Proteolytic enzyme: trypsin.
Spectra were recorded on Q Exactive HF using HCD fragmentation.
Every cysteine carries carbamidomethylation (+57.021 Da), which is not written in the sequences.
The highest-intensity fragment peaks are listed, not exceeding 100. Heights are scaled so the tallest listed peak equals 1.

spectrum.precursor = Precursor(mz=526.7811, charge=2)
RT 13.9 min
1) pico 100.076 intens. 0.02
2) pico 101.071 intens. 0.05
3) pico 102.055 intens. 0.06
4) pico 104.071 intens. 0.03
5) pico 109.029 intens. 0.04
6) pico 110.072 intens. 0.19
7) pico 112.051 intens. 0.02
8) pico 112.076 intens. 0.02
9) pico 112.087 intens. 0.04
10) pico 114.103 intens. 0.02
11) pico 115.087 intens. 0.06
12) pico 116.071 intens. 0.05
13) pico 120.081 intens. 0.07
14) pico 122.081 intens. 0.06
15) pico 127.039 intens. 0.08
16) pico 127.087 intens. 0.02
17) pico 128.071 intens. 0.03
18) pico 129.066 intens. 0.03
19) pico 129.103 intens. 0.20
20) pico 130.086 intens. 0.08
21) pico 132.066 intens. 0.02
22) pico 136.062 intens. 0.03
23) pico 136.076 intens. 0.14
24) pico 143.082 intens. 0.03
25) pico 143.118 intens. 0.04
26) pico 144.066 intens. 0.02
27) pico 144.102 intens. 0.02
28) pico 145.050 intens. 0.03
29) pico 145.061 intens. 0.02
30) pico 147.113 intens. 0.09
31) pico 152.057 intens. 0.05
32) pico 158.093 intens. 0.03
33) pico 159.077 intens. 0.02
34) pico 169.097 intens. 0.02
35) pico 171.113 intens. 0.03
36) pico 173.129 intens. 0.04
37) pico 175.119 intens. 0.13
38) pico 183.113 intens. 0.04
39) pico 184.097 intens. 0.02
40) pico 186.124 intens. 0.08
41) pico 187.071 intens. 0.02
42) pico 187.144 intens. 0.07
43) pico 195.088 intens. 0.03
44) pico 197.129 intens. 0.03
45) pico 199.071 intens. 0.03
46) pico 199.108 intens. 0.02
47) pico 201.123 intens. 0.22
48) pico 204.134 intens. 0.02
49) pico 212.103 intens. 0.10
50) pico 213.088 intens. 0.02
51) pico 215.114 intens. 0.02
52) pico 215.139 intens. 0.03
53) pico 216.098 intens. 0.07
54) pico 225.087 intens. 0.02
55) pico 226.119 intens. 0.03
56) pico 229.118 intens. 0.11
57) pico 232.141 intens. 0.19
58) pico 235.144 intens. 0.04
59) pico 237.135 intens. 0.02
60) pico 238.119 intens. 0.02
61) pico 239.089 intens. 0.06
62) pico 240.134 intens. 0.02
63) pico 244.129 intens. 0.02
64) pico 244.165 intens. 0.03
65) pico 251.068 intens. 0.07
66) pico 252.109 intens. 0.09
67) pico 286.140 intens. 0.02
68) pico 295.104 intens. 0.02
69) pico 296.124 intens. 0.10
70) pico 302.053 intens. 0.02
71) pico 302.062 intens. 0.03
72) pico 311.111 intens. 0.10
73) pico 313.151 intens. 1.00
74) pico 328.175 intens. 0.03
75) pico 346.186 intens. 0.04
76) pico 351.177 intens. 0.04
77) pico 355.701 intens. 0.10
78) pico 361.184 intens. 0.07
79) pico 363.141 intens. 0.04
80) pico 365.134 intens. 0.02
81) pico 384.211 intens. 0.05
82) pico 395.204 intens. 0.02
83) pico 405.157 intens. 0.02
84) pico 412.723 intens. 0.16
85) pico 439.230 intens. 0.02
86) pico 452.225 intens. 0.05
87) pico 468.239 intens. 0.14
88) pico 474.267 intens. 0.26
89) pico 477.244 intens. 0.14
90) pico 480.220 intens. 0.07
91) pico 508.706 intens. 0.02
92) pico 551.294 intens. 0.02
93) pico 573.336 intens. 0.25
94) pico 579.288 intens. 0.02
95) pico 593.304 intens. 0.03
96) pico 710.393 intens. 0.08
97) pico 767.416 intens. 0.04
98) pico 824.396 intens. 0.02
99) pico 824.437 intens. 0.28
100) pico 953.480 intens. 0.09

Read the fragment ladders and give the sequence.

Precursor record: m/z 526.7811 | charge 2+ | neutral mass 1051.548 Da.

y-ion series, C-terminus onward, starting at 19.018 (water plus a proton):
y1 175.119: +156.101 = R
y2 232.141: +57.022 = G
y3 361.184: +129.043 = E
y4 474.267: +113.083 = L/I
y5 573.336: +99.069 = V
y6 710.393: +137.057 = H
y7 767.416: +57.023 = G
y8 824.437: +57.021 = G
y9 953.480: +129.043 = E
From the final y ion to the full peptide (MH+): 99.07 = V

b-ion ladder, read starting at the N-terminus, from a single proton (1.007):
b2 229.118: +228.111 = a mass that would fit D + L/I, or E + V, or M + P
b3 286.140: +57.022 = G
b5 480.220: +194.080 = a mass that would fit G + H
b6 579.288: +99.068 = V

VEGGHVLEGR is the matched peptide, and its calculated mass is 1051.541 Da. The ladders do not distinguish L from I.

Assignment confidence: 0.99
Fragment ions:
| m/z | ion |
|---|---|
| 102.055 | immonium E |
| 110.072 | immonium H |
| 112.087 | immonium R-NH3 |
| 158.093 | y1-NH3 |
| 175.119 | y1 |
| 201.123 | a2 |
| 215.114 | y2-NH3 |
| 229.118 | b2 |
| 232.141 | y2 |
| 252.109 | internal GGH |
| 286.140 | b3 |
| 351.177 | internal GGHV |
| 355.701 | y6²⁺ |
| 361.184 | y3 |
| 384.211 | y7²⁺ |
| 412.723 | y8²⁺ |
| 452.225 | a5 |
| 468.239 | y9-H2O²⁺ |
| 474.267 | y4 |
| 477.244 | y9²⁺ |
| 480.220 | b5 |
| 551.294 | a6 |
| 573.336 | y5 |
| 579.288 | b6 |
| 710.393 | y6 |
| 767.416 | y7 |
| 824.437 | y8 |
| 953.480 | y9 |